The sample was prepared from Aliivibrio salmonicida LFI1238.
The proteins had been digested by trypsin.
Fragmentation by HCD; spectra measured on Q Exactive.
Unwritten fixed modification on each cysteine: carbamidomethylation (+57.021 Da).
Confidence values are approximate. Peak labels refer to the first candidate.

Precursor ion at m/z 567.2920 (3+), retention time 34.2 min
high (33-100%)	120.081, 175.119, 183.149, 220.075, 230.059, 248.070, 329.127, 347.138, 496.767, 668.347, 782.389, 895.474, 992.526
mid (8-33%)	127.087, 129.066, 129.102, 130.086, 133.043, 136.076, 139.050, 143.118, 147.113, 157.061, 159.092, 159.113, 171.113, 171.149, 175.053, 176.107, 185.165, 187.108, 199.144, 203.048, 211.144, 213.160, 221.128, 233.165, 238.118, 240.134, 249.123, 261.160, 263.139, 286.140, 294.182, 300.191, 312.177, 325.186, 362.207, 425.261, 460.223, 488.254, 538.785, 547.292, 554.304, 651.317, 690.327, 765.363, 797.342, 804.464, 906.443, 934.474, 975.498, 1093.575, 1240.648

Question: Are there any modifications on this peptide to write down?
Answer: No modifications to list.

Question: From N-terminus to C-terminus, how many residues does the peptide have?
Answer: 14 residues in total.

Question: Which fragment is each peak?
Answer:
175.12 y(1)+
312.18 y(2)+
425.26 y(3)+
554.30 y(4)+
668.35 y(5)+
782.39 y(6)+
895.47 y(7)+
992.53 y(8)+
496.77 y(8)++
1093.58 y(9)+
547.29 y(9)++
1240.65 y(10)+
248.07 b(2)+
347.14 b(3)+
460.22 b(4)+
651.32 y(5)-NH3+
765.36 y(6)-NH3+
975.50 y(8)-NH3+
488.25 y(8)-NH3++
230.06 b(2)-H2O+
329.13 b(3)-H2O+
690.33 b(6)-H2O+
133.04 a(1)+
220.08 a(2)+
159.11 internal SV-CO
183.15 internal PL-CO
185.17 internal VL-CO
187.11 internal SV
211.14 internal PL
213.16 internal VL
221.13 internal FT-CO
233.17 internal LF-CO
249.12 internal FT
261.16 internal LF
300.19 internal SVL
325.19 internal PLN
362.21 internal LFT
120.08 imm(F)

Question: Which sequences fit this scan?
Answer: CSVLFTPLNNELHR 0.99

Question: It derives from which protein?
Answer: Transposase (VSAL_I1061, B6EIV2), residues 211 to 224; it is shared, with other genes numbering 15.

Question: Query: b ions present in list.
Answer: b2, b3 and b4.

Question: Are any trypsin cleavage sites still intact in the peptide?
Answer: No missed cleavages.

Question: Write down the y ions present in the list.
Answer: y1, y2, y3, y4, y5, y6, y7, y8, y9 and y10.